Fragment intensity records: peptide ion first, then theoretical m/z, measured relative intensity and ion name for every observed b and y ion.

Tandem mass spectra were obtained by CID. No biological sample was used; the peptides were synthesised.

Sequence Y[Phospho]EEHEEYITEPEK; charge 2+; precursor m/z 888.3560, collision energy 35
373.0795 659 b2
502.1221 50 b3
504.7478 20 y8++
569.2692 30 y9++
603.2985 310 y5
637.7343 330 b9++
639.1810 160 b4
702.2556 140 b10++
716.3825 200 y6
750.7820 100 b11++
768.2236 190 b5
815.3033 160 b12++
879.4458 999 y7
897.2662 120 b6
1008.4884 270 y8
1060.3296 330 b7
1137.5310 360 y9
1173.4136 380 b8
1274.4613 190 b9
1403.5039 400 b10
1629.5992 60 b12

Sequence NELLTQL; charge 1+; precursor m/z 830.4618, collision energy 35
244.0928 50 b2
260.1605 10 y2
357.1768 360 b3
361.2082 110 y3
470.2609 430 b4
474.2922 120 y4
571.3086 410 b5
587.3763 160 y5
699.3672 999 b6
716.4189 10 y6

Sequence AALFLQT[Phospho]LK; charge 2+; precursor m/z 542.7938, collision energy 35
256.1656 190 b3
260.1969 30 y2
403.2340 180 b4
415.2146 30 y6++
441.2109 170 y3
471.7566 999 y7++
507.2752 60 y8++
516.3181 200 b5
569.2695 230 y4
644.3766 110 b6
682.3535 529 y5
829.4219 579 y6
938.4747 20 b8
942.5060 130 y7

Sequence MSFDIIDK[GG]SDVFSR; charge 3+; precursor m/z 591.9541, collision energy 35
219.0798 140 b2
262.1510 40 y2
355.6770 20 y6++
366.1482 20 b3
409.2194 310 y3
476.7460 170 y7++
481.1751 90 b4
508.2878 180 y4
532.7577 10 b8++
534.2595 250 y8++
576.2737 220 b9++
623.3148 170 y5
633.7872 180 b10++
647.3435 160 y10++
683.3214 60 b11++
704.8570 240 y11++
707.3433 110 b6
710.3468 160 y6
756.8556 100 b12++
778.3912 999 y12++
822.3702 819 b7
952.4847 20 y7
1067.5116 20 y8

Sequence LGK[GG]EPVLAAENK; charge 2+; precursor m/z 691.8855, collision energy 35
261.1557 150 y2
369.7109 20 b6++
372.7162 40 y7++
390.1983 430 y3
413.2507 340 b3
421.2425 20 y8++
426.2529 20 b7++
461.2354 300 y4
461.7715 30 b8++
485.7638 60 y9++
497.2900 90 b9++
532.2725 280 y5
542.2933 490 b4
561.8113 90 b10++
606.8328 380 y10++
618.8328 80 b11++
635.3435 390 y11++
639.3461 60 b5
645.3566 350 y6
738.4145 200 b6
744.4250 30 y7
841.4778 999 y8
851.4985 220 b7
922.5356 260 b8
970.5204 370 y9
993.5728 350 b9
1122.6154 150 b10
1236.6583 140 b11

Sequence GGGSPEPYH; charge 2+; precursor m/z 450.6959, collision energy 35
156.0768 40 y1
172.0717 10 b3
259.1037 390 b4
321.6477 180 y5++
356.1565 20 b5
365.1638 70 y6++
393.6745 80 y7++
416.1928 80 y3
422.1852 20 y8++
485.1991 40 b6
545.2354 20 y4
642.2882 999 y5
729.3203 10 y6
745.3151 20 b8
786.3417 20 y7